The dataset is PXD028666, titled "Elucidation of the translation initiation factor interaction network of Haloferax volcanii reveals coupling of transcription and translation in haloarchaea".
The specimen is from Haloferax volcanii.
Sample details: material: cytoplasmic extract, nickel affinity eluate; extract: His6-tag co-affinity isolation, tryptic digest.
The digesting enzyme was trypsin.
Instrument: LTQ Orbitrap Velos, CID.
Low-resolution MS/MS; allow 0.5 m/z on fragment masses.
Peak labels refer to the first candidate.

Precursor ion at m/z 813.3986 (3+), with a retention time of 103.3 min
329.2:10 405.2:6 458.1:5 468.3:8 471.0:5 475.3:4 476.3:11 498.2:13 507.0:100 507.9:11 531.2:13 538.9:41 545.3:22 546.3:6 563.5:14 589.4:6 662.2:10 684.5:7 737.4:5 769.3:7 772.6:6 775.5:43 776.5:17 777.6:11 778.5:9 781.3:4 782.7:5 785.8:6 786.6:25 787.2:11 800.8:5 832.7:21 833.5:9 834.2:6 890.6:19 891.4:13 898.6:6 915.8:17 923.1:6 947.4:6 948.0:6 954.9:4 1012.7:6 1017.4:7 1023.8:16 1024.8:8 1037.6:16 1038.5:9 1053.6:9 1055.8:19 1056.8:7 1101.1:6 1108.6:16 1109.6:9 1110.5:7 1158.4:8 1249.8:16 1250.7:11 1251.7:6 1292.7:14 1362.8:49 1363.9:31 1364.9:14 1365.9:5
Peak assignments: y5 at 531.2, y6 +M at 662.2, y7 +L at 775.5, y8 +D at 890.6, y9 +Y at 1053.6, y11 +PV at 1249.8, y12 +L at 1362.8, y16++ at 947.4, y18++ +TD at 1055.8, b3 +RGD at 329.2, b5 +TD at 545.3, b9++ at 538.9, b14++ at 832.7, b16++ +LM at 954.9, y14-H2O++ at 787.2, b5 iso1 at 546.3, y7 iso1 at 776.5, y8 iso1 at 891.4, y11 iso1 at 1250.7, y12 iso1 at 1363.9
Peptide matches:
  RGDTDRM[Oxidation]LDLPVYDLMTSPAR | 90%
Modifications: oxidation on M7
Molecular formula: C102H168N30O35S2
Precursor mass error: +0.4 ppm
Matched intensity: 44%
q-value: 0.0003
Precursor neutral mass: 2437.174 Da
Stretches of unproven order: R1-D3, T4-D5, R6-D9, P11-V12, T17-R21